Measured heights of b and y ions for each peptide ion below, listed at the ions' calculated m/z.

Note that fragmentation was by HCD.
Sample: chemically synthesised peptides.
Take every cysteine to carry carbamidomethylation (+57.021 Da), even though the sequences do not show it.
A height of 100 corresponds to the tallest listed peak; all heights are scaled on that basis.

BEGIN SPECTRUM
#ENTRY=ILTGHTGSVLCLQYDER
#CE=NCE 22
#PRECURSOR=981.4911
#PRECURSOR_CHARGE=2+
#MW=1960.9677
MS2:
175.119,13.4 [y1]  304.162,44.7 [y2]  522.303,27.1 [b5]  582.252,19.7 [y4]  623.351,25.1 [b6]
710.310,13.4 [y5]  767.405,14.7 [b8]  789.372,20.3 [y13++]  817.883,25.5 [y14++]  823.394,12.8 [y6]
866.473,11.7 [b9]  868.407,100.0 [y15++]  924.949,14.6 [y16++]  979.557,20.1 [b10]  983.425,26.9 [y7]
1096.509,31.9 [y8]  1195.578,9.4 [y9]  1339.631,48.4 [y11]  1380.730,14.6 [b13]  1440.679,38.1 [y12]
1658.821,38.7 [b15]
END SPECTRUM

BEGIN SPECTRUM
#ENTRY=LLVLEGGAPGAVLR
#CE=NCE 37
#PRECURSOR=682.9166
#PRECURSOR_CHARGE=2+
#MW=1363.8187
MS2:
175.119,14.5 [y1]  227.175,100.0 [b2]  288.203,3.4 [y2]  326.244,27.6 [b3]  387.271,2.4 [y3]
439.328,1.4 [b4]  458.309,1.3 [y4]  515.330,2.6 [y5]  568.370,0.3 [b5]  612.383,41.5 [y6]
683.420,6.7 [y7]  740.441,16.4 [y8]  797.463,78.7 [y9]  926.505,56.7 [y10]  1039.589,38.6 [y11]
1138.658,12.4 [y12]  1251.742,0.6 [y13]
END SPECTRUM

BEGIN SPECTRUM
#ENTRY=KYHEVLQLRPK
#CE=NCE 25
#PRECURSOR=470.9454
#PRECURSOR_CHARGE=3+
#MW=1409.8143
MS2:
147.113,4.5 [y1]  215.116,1.1 [b3++]  244.166,14.3 [y2]  257.179,4.6 [y4++]  279.637,13.6 [b4++]
292.166,8.5 [b2]  321.208,17.6 [y5++]  329.171,52.0 [b5++]  377.750,39.2 [y6++]  385.713,82.5 [b6++]
400.267,23.4 [y3]  427.285,13.5 [y7++]  429.224,14.3 [b3]  449.743,46.2 [b7++]  491.806,19.8 [y8++]
506.285,6.5 [b8++]  513.351,91.1 [y4]  558.267,23.5 [b4]  560.335,79.1 [y9++]  584.335,20.0 [b9++]
632.862,5.1 [b10++]  641.409,100.0 [y5]  641.867,97.0 [y10++]  657.336,38.6 [b5]  754.493,40.9 [y6]
770.420,11.8 [b6]  853.562,6.7 [y7]  898.478,2.7 [b7]  982.604,6.1 [y8]
END SPECTRUM

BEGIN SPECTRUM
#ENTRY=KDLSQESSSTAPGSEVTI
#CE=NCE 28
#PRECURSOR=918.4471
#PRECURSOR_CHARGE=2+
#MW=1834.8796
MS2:
132.102,2.8 [y1]  233.150,37.5 [y2]  244.129,2.6 [b2]  332.218,5.7 [y3]  357.213,4.8 [b3]
444.245,2.1 [b4]  461.261,1.5 [y4]  567.767,1.6 [b11++]  572.304,5.6 [b5]  616.294,1.5 [b12++]
644.804,1.8 [b13++]  688.320,3.6 [b14++]  701.346,10.0 [b6]  702.367,90.6 [y7]  752.842,8.7 [b15++]
773.404,11.1 [y8]  788.378,9.1 [b7]  802.376,6.3 [b16++]  852.900,7.9 [b17++]  874.452,1.5 [y9]
875.411,6.1 [b8]  962.443,6.6 [b9]  1063.490,11.0 [b10]  1134.527,100.0 [b11]  1288.602,2.8 [b13]
1375.634,3.2 [b14]  1504.676,4.2 [b15]
END SPECTRUM

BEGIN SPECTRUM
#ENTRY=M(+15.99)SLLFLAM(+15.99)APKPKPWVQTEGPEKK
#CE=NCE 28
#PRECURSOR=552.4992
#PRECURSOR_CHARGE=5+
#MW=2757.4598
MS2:
147.113,10.4 [y1]  235.075,39.3 [b2]  251.155,9.0 [y4++]  275.208,10.1 [y2]  279.666,30.5 [y5++]
348.159,40.2 [b3]  433.563,6.2 [y11+++]  458.740,2.6 [y8++]  461.243,15.6 [b4]  501.303,11.9 [y4]
508.275,3.2 [y9++]  558.325,34.7 [y5]  583.661,12.7 [y15+++]  607.340,8.0 [y16+++]  608.311,12.5 [b5]
649.841,7.2 [y11++]  656.352,30.7 [y17+++]  680.031,88.4 [y18+++]  687.367,8.0 [y6]  691.374,4.2 [b18+++]
717.726,100.0 [y19+++]  721.395,6.3 [b6]  762.414,8.7 [y13++]  766.749,82.0 [y20+++]  788.415,10.1 [y7]
804.443,19.5 [y21+++]  874.988,5.1 [y15++]  916.473,4.4 [y8]
END SPECTRUM

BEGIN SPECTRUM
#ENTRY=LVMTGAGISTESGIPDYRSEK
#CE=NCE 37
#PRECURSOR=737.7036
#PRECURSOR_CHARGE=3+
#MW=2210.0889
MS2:
147.113,17.3 [y1]  213.160,8.4 [b2]  363.187,4.4 [y3]  447.719,13.3 [y7++]  502.269,6.3 [b5]
519.289,3.8 [y4]  682.352,99.3 [y5]  797.379,7.3 [y6]  894.432,100.0 [y7]  1007.516,5.5 [y8]
1064.537,15.1 [y9]  1151.569,21.0 [y10]  1280.612,9.9 [y11]  1381.659,5.2 [y12]  1468.691,8.0 [y13]
END SPECTRUM

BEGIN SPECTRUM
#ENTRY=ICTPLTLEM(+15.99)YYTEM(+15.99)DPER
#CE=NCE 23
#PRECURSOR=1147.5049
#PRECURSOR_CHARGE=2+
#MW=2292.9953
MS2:
175.119,9.6 [y1]  375.170,26.2 [b3]  401.214,35.4 [y3]  516.241,12.4 [y4]  585.307,10.6 [b5]
663.277,8.3 [y5]  686.354,9.4 [b6]  799.438,11.8 [b7]  893.367,33.8 [y7]  960.424,100.0 [y15++]
1010.948,56.8 [y16++]  1219.494,13.2 [y9]  1238.580,8.7 [b10]  1401.643,13.8 [b11]  1495.572,15.3 [y11]
END SPECTRUM

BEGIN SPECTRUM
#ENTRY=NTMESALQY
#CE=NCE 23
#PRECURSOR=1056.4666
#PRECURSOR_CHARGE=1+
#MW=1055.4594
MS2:
216.098,3.2 [b2]  310.140,14.9 [y2]  347.138,3.5 [b3]  423.224,8.3 [y3]  476.181,23.4 [b4]
494.261,3.4 [y4]  563.213,15.7 [b5]  581.293,19.1 [y5]  634.250,83.0 [b6]  710.336,11.8 [y6]
747.334,100.0 [b7]  841.376,8.0 [y7]  875.393,78.6 [b8]
END SPECTRUM

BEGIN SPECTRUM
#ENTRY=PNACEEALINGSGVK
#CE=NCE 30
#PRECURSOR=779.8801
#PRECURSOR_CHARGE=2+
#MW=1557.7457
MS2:
147.113,39.9 [y1]  212.103,100.0 [b2]  283.140,75.1 [b3]  303.203,6.8 [y3]  390.235,6.7 [y4]
447.256,32.5 [y5]  561.299,62.0 [y6]  674.383,45.3 [y7]  701.256,10.1 [b6]  772.293,9.4 [b7]
787.467,42.5 [y8]  858.504,63.6 [y9]  885.377,25.8 [b8]  987.547,60.4 [y10]  1116.589,61.0 [y11]
1276.620,47.0 [y12]  1347.657,47.6 [y13]  1461.700,13.8 [y14]
END SPECTRUM

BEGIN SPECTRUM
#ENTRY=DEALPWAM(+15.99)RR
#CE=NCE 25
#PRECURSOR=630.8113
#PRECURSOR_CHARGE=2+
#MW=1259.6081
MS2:
175.119,7.7 [y1]  245.077,6.1 [b2]  316.114,29.0 [b3]  416.716,10.3 [y6++]  429.198,6.4 [b4]
473.258,3.2 [y7++]  478.255,0.9 [y3]  508.777,34.1 [y8++]  526.251,0.8 [b5]  549.293,2.2 [y4]
573.298,100.0 [y9++]  735.372,1.0 [y5]  832.425,6.6 [y6]  1086.504,3.6 [b9]
END SPECTRUM